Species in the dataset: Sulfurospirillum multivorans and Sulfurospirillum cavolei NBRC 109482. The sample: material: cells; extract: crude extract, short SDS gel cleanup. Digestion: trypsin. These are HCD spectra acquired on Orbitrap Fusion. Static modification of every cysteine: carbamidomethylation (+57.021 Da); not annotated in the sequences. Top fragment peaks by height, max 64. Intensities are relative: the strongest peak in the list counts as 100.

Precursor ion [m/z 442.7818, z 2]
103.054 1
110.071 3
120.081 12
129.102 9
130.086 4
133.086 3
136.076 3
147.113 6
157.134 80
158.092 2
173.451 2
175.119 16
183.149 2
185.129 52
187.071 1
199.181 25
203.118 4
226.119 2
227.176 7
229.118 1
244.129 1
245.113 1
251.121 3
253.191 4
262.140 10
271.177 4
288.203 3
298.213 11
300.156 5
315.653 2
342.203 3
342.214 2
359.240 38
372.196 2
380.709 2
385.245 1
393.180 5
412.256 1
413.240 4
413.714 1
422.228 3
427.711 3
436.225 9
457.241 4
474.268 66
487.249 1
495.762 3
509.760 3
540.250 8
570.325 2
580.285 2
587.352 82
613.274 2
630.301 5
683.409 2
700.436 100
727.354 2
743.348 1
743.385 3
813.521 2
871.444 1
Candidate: ALLIDALR (0.99)
Modifications: none | Chemical formula: C40H73N11O11 | Calculated monoisotopic mass: 883.5491 Da | Share of listed intensity explained: 80% | Bond coverage: 7 of 7 | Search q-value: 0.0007 | Protein: Glutamate--tRNA ligase (gltX2, A0AA86E0Z8) | Position in protein: 337-344 | Order not fixed by the main ion series: none
Assigned peaks:
- y6, 700.44
- y5, 587.35
- a2, 157.13
- y4, 474.27
- b2, 185.13
- y3, 359.24
- internal LL-CO, 199.18
- y1, 175.12
- b3, 298.21
- internal LL, 227.18
- internal IDA, 300.16
- y2-NH3, 271.18
- internal LIDA, 413.24
- y4-NH3, 457.24
- internal LID, 342.20
- y2, 288.20
- y1-NH3, 158.09
- y7, 813.52
- y3-NH3, 342.21
- y6-NH3, 683.41
- y5-NH3, 570.33
- internal ID, 229.12
- internal DA, 187.07